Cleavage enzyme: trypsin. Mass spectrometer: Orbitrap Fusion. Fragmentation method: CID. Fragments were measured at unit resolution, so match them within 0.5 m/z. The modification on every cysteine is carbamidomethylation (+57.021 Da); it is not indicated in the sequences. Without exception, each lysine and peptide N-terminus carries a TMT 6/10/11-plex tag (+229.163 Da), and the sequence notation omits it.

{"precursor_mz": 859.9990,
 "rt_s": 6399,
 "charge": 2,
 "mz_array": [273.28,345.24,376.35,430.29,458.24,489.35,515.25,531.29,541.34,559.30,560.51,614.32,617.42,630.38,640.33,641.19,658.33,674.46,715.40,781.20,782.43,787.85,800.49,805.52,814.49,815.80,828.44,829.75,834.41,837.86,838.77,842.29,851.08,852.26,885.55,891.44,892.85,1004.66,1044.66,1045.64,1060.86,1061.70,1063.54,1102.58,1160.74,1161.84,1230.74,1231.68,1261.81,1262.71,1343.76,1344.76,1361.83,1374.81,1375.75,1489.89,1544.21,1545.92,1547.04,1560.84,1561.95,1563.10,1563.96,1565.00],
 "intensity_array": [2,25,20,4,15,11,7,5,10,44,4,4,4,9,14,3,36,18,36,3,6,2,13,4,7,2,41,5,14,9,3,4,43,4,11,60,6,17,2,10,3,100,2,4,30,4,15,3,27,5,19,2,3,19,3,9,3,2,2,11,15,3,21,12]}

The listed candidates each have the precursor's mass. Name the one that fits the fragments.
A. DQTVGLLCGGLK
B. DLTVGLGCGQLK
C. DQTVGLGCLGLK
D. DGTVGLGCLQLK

Choose B, DLTVGLGCGQLK.

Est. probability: 99%
What each peak is: 376.35 is y1 | 489.35 is y2 | 617.42 is y3 | 674.46 is y4 | 834.41 is y5 | 891.44 is y6 | 1004.66 is y7 | 1061.70 is y8 | 1160.74 is y9 | 1261.81 is y10 | 1374.81 is y11 | 345.24 is b1 | 458.24 is b2 | 559.30 is b3 | 658.33 is b4 | 715.40 is b5 | 828.44 is b6 | 885.55 is b7 | 1045.64 is b8 | 1102.58 is b9 | 1230.74 is b10 | 1343.76 is b11 | 1044.66 is y8-NH3 | 541.34 is b3-H2O | 640.33 is b4-H2O | 430.29 is a2 | 630.38 is a4 | 800.49 is a6 | 851.08 is precursor-H2O++ | 641.19 is b4-H2O isotope | 1161.84 is y9 isotope | 1231.68 is b10 isotope | 1262.71 is y10 isotope | 1344.76 is b11 isotope | 1375.75 is y11 isotope